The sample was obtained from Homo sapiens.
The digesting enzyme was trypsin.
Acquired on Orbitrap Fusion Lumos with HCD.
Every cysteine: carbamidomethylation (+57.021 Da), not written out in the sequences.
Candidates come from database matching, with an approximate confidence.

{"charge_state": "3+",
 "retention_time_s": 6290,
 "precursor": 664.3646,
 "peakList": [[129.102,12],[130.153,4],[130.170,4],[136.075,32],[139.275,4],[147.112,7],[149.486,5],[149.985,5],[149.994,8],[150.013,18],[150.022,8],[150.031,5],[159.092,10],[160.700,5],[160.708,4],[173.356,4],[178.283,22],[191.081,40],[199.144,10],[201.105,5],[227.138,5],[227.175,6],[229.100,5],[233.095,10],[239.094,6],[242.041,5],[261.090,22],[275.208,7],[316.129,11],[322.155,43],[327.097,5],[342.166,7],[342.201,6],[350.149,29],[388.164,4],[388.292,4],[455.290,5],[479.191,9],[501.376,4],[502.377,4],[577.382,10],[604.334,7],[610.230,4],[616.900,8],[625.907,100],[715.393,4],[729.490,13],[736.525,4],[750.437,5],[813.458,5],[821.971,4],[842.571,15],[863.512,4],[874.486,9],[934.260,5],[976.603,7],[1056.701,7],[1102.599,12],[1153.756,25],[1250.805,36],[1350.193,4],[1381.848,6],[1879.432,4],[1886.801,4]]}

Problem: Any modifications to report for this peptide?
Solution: Nope.

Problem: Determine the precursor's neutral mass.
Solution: Neutral mass: 1990.072 Da; formula: (m/z − 1.00728) × 3.

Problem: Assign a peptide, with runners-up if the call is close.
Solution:
#1 YWEMMPPTILIDLLKK - secure

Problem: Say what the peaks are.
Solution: y1-18 at 129.10 | Imm-Y at 136.08 | y1 at 147.11 | Imm-W at 159.09 | MP-28 internal at 201.11 | IL internal at 227.18 | MP internal at 229.10 | EM-28 internal at 233.10 | EM internal at 261.09 | y2 at 275.21 | WE internal at 316.13 | a2 at 322.16 | LID internal at 342.20 | b2 at 350.15 | y3 at 388.29 | b3 at 479.19 | y4 at 501.38 | y10^2+ at 577.38 | b4 at 610.23 | y11-18^2+ at 616.90 | y11^2+ at 625.91 | y6 at 729.49 | y7 at 842.57 | y9 at 1056.70 | y10 at 1153.76 | y11 at 1250.81 | y12 at 1381.85